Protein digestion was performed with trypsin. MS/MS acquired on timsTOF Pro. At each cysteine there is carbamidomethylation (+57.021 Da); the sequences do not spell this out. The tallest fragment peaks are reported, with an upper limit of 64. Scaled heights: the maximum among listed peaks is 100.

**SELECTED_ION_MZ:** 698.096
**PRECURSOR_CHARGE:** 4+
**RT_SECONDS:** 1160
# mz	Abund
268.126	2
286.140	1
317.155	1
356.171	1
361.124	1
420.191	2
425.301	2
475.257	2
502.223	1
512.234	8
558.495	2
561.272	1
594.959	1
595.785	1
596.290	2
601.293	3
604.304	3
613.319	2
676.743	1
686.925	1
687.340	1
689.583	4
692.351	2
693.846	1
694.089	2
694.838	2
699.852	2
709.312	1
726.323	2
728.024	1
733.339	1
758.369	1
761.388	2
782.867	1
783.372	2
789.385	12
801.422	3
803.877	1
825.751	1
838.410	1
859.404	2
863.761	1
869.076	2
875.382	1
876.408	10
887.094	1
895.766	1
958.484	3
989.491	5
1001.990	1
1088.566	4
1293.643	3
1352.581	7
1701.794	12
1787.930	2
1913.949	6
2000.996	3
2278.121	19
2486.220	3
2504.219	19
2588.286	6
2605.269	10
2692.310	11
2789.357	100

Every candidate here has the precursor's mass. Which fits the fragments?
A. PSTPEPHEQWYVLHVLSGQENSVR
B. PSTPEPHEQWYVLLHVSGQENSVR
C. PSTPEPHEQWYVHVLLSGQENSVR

A; PSTPEPHEQWYVLHVLSGQENSVR.

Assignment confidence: confident, 99%
Fragment annotation: 268.126 (b3-H2O); 286.140 (b3); 475.257 (y4); 502.223 (b9^2+); 512.234 (b5); 604.304 (y5); 613.319 (y11^2+); 693.846 (precursor-NH3^4+); 726.323 (b12^2+); 782.867 (b13^2+); 789.385 (y7); 859.404 (y8-NH3); 875.382 (b8); 876.408 (y8); 989.491 (y9); 1088.566 (y10); 1352.581 (b11); 1701.794 (b14); 1913.949 (b16); 2000.996 (b17); 2278.121 (y19); 2486.220 (y21-H2O); 2504.219 (y21); 2588.286 (y22-NH3); 2605.269 (y22); 2692.310 (y23); 2789.357 (precursor)